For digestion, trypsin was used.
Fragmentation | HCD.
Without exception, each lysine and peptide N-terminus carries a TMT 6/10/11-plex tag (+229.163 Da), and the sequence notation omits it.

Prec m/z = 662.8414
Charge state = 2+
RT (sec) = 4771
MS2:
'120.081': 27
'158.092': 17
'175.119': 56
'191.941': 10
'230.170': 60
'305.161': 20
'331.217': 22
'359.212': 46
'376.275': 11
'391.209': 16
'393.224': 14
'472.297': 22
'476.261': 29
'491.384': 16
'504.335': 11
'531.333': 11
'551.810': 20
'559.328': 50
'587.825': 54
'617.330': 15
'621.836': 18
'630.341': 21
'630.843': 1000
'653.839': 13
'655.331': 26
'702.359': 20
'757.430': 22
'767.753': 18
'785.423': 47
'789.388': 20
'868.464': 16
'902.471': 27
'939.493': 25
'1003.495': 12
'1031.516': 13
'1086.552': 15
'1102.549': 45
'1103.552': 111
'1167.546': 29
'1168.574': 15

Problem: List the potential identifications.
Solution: ELSPEM[Oxidation]AFR
Match probability: 99%

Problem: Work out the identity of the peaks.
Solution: {"120.081": "Imm-F", "158.092": "y1-NH3", "175.119": "y1", "230.170": "cleaved tag", "305.161": "y2-NH3", "331.217": "a1", "359.212": "b1", "393.224": "y3", "472.297": "b2", "476.261": "y4-CH4SO", "531.333": "a3", "559.328": "b3", "630.843": "prec-CH4SO^2", "653.839": "prec-H2O^2", "702.359": "y6-CH4SO", "757.430": "a5", "785.423": "b5", "789.388": "y7-CH4SO", "868.464": "b6-CH4SO", "902.471": "y8-CH4SO", "939.493": "b7-CH4SO", "1003.495": "b7"}

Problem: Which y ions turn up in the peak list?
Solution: y1 and y3.

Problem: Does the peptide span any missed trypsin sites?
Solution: Count: 0.

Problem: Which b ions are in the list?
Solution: b1, b2, b3, b5 and b7.

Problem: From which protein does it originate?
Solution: Phosphoglucosamine mutase (glmM, A0AAX0K2R7), residues 17 to 25.